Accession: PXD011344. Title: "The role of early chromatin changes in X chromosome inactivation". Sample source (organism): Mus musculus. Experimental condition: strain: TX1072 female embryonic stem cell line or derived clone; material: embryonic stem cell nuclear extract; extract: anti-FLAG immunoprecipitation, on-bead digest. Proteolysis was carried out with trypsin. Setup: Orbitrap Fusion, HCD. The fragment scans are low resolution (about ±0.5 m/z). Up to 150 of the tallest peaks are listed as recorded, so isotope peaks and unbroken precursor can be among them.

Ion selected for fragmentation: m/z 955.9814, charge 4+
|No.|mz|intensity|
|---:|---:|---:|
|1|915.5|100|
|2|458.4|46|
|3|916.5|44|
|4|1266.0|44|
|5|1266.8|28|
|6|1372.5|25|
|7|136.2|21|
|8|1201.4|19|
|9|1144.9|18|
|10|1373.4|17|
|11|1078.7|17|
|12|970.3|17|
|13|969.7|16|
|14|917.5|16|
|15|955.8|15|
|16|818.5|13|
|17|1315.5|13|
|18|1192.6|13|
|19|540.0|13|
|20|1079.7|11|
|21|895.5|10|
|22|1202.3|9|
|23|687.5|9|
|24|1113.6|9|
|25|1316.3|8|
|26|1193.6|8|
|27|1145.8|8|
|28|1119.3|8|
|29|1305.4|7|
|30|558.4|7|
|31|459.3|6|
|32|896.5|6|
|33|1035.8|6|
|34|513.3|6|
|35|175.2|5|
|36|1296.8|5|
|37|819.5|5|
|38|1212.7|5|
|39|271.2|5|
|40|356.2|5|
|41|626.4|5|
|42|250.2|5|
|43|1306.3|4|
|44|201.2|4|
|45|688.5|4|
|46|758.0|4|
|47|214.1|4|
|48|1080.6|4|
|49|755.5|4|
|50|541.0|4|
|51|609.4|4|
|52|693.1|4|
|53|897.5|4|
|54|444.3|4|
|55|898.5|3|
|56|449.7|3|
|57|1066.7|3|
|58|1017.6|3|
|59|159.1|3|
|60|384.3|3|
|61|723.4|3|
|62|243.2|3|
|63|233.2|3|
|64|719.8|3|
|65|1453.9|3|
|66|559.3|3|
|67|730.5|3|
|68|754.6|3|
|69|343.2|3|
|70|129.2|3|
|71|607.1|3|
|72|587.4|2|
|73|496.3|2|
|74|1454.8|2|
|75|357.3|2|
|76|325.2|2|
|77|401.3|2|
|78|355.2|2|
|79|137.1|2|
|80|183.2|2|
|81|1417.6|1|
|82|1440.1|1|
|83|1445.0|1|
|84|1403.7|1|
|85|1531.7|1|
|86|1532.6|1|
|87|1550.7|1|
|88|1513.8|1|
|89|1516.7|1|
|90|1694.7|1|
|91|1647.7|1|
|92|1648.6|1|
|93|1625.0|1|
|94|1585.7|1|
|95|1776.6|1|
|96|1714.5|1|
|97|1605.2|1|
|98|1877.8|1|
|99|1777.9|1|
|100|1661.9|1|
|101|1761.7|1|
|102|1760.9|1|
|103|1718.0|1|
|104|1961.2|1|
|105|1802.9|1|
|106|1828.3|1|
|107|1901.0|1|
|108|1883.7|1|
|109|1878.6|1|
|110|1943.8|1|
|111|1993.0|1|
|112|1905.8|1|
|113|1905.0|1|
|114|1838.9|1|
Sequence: VGNIEIKDLMVGDEASELRSMLEVNYPMENGIVR (secure, 99%)
Molecular formula: C163H270N44O55S3; Calculated mass: 3819.8845 Da; Precursor mass error: +3.1 ppm; Explained intensity: 69%; Backbone bonds with an ion: 22 of 33; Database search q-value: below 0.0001; Observed mass: 3819.896 Da; Stretches of unproven order: V1-N3, D8-M10, G12-D13, S16-R19, S20-M21, G31-V33
Labelled peaks:
m/z 175.2: y1
m/z 444.3: y4
m/z 558.4: y5
m/z 687.5: y6
m/z 818.5: y7
m/z 915.5: y8
m/z 458.4: y8++
m/z 1078.7: y9
m/z 540.0: y9++
m/z 1192.6: y10
m/z 1119.3: y19++
m/z 1305.4: y23++
m/z 271.2: b3
m/z 384.3: b4
m/z 513.3: b5
m/z 626.4: b6
m/z 754.6: b7
m/z 1113.6: b10
m/z 1212.7: b11
m/z 607.1: b11++
m/z 693.1: b13++
m/z 1513.8: b14
m/z 1035.8: b19++
m/z 1144.9: b21++
m/z 1201.4: b22++
m/z 1266.0: b23++
m/z 1315.5: b24++
m/z 1372.5: b25++
m/z 1453.9: b26++
m/z 969.7: b26+++
m/z 1066.7: y18-H2O++
m/z 496.3: b5-NH3
m/z 609.4: b6-NH3
m/z 129.2: a2
m/z 243.2: a3
m/z 136.2: imm Y
m/z 559.3: y5 isotope
m/z 688.5: y6 isotope
m/z 819.5: y7 isotope
m/z 916.5: y8 isotope
m/z 1079.7: y9 isotope
m/z 1193.6: y10 isotope